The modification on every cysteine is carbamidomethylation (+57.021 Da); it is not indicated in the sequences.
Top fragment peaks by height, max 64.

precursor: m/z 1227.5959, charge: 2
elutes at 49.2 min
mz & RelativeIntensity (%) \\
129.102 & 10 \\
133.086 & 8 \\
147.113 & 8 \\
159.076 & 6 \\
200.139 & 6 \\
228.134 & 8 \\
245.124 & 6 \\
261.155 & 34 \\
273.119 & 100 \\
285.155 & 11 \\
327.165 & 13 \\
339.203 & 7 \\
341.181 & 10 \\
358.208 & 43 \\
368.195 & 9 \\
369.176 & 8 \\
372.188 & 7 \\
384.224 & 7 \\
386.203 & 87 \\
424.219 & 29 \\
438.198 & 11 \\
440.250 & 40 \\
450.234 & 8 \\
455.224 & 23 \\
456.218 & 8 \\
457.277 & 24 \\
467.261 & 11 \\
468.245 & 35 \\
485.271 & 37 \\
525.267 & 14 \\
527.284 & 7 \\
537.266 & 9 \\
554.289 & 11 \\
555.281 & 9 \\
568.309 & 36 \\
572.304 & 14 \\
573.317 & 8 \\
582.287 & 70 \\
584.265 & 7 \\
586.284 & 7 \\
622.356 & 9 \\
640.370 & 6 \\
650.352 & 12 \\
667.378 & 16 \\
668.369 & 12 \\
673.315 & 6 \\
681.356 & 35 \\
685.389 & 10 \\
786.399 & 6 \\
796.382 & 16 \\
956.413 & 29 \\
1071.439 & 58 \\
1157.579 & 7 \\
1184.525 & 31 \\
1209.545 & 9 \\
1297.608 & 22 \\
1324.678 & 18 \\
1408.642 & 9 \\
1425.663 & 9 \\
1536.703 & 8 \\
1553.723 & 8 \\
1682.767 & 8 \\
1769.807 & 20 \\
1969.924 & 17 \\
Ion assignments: b3 (273.119), b4 (386.203), y5 (582.287), y9 (1071.439), a4 (358.208), b5 (485.271), b5-NH3 (468.245), y6 (681.356), y2 (261.155), y10 (1184.525), y8 (956.413), y3 (424.219), a5 (457.277), y11 (1297.608), y15 (1769.807), y17 (1969.924), b7-H2O (667.378), y7 (796.382), y4 (525.267), b6 (572.304), b5-H2O (467.261), int GNL (285.155), b6-H2O (554.289), b7 (685.389), y1-H2O (129.102), y12-NH3 (1408.642), b4-H2O (368.195), y12 (1425.663), b6-NH3 (555.281), y1 (147.113), y14 (1682.767), b4-NH3 (369.176), y13-NH3 (1536.703), int NL (228.134), y13 (1553.723), int GNLV (384.224), b11 (1157.579), b2 (159.076), a3 (245.124), int NL-CO (200.139)
Candidates:
1) TGNLVSLSEQQLIDCDVGTYNK (high)
PTMs: only the fixed ones; Calculated mass: 2453.1744 Da; Cleavages seen: 20 of 21; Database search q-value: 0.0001; Neutral mass: 2453.177 Da

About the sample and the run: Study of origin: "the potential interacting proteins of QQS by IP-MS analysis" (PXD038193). The sample material stems from Arabidopsis thaliana. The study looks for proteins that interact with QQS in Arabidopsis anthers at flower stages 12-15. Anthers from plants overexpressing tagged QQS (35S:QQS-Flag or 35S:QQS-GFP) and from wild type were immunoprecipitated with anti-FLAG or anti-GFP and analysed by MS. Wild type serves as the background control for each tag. Conditions of this sample: material: anthers; time: flower stage 12-15; genotype: wild type; extract: anti-FLAG immunoprecipitation. The peptides come from proteins digested with trypsin. Fragmentation: HCD; instrument: LTQ.